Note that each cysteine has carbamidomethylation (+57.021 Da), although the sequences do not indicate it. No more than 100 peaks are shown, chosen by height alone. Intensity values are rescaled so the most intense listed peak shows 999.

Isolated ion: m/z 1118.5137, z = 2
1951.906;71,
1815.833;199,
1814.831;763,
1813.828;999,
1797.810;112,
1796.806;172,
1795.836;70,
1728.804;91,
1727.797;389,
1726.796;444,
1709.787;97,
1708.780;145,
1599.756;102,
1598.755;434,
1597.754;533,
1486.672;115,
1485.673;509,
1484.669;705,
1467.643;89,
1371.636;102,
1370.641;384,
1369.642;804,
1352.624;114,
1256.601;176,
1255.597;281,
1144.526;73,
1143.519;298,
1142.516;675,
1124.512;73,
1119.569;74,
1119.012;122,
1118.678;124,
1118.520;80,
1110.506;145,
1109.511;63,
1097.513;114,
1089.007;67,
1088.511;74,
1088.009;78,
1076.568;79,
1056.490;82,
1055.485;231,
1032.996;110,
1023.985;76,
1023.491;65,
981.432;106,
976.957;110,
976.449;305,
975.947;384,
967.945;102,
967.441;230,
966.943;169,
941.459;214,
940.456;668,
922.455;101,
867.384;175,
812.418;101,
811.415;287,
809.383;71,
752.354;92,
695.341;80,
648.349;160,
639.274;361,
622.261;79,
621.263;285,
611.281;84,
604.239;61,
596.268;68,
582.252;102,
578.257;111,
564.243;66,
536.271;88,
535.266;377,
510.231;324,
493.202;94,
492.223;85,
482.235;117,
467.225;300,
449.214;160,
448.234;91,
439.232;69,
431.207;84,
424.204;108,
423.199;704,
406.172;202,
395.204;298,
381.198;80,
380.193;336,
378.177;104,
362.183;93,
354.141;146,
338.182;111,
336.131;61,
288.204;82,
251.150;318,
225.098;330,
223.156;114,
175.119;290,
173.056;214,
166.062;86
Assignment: (carb)-ELHSELDNLSDEYLSCLR - 0.99
Precursor mass error: +0.7 ppm
From protein: TRAF3-interacting JNK-activating modulator (TRAF3IP3, Q9Y228)
Residues whose order the peaks leave open: none
Matched peaks:
173.056  b1
175.119  y1
223.156  int LH-CO
225.098  int HS
251.150  int LH
288.204  y2
336.131  int HSE-H2O
338.182  int LHS
354.141  int HSE
395.204  a3
423.199  b3
424.204  b3 isotope
431.207  y3-NH3
448.234  y3
467.225  int LHSE
482.235  a4
492.223  b4-H2O
510.231  b4
535.266  y4
536.271  y4 isotope
611.281  a5
621.263  b5-H2O
622.261  b5-H2O isotope
639.274  b5
648.349  y5
752.354  b6
811.415  y6
812.418  y6 isotope
867.384  b7
940.456  y7
941.459  y7 isotope
966.943  y16-H2O++
967.441  y16-NH3++
967.945  y16-NH3++ isotope
975.947  y16++
976.449  y16++ isotope
976.957  y16++ 2nd isotope
981.432  b8
1023.491  y17-H2O++
1023.985  y17-H2O++ isotope
1055.485  y8
1056.490  y8 isotope
1109.511  parent-H2O++
1118.520  parent++
1119.012  parent++ isotope
1124.512  y9-H2O
1142.516  y9
1143.519  y9 isotope
1144.526  y9 2nd isotope
1255.597  y10
1256.601  y10 isotope
1352.624  y11-NH3
1369.642  y11
1370.641  y11 isotope
1371.636  y11 2nd isotope
1467.643  y12-NH3
1484.669  y12
1485.673  y12 isotope
1486.672  y12 2nd isotope
1597.754  y13
1598.755  y13 isotope
1599.756  y13 2nd isotope
1708.780  y14-H2O
1709.787  y14-H2O isotope
1726.796  y14
1727.797  y14 isotope
1728.804  y14 2nd isotope
1796.806  y15-NH3
1797.810  y15-NH3 isotope
1813.828  y15
1814.831  y15 isotope
1815.833  y15 2nd isotope

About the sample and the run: organism=Homo sapiens. Conditions of this sample: clinical group: histologically normal; time: adult; material: CD4+ T cells; extract: basic reversed-phase peptide fractionation; method: basic reversed-phase fractionation, LTQ Orbitrap Elite; fraction: 03. Proteolysis: trypsin. Fragmentation | HCD.